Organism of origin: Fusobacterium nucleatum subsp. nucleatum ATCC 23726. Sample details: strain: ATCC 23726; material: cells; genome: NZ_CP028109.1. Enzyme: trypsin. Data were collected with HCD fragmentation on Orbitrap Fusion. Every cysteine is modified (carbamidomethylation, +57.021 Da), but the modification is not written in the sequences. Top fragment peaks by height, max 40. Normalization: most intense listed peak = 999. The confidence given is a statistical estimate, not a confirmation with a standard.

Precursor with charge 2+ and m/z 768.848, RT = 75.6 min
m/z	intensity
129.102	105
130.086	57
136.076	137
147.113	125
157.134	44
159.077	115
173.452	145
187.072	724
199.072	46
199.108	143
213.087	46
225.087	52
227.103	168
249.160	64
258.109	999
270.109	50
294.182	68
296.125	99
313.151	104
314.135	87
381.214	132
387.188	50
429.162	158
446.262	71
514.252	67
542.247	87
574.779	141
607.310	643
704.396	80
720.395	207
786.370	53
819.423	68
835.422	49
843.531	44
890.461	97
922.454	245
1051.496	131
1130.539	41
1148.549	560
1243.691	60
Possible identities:
* GEAMPESDLPESFK | high
Mods: none
Formula: C66H101N15O25S
Calculated mass: 1535.6814 Da
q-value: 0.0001
Protein's organism: Fusobacterium nucleatum
Neutral mass: 1535.681 Da
Residues whose order the peaks leave open: G1-E2, P10-E11
Assignments:
* 129.102 = y1-H2O
* 130.086 = y1-NH3
* 147.113 = y1
* 159.077 = a2
* 187.072 = b2
* 199.108 = internal-PE-CO
* 227.103 = internal-PE
* 258.109 = b3
* 294.182 = y2
* 296.125 = internal-PES-H2O
* 314.135 = internal-PES
* 381.214 = y3
* 429.162 = internal-PESD
* 542.247 = internal-PESDL
* 574.779 = y10^2
* 607.310 = y5
* 720.395 = y6
* 835.422 = y7
* 922.454 = y8
* 1051.496 = y9
* 1130.539 = y10-H2O
* 1148.549 = y10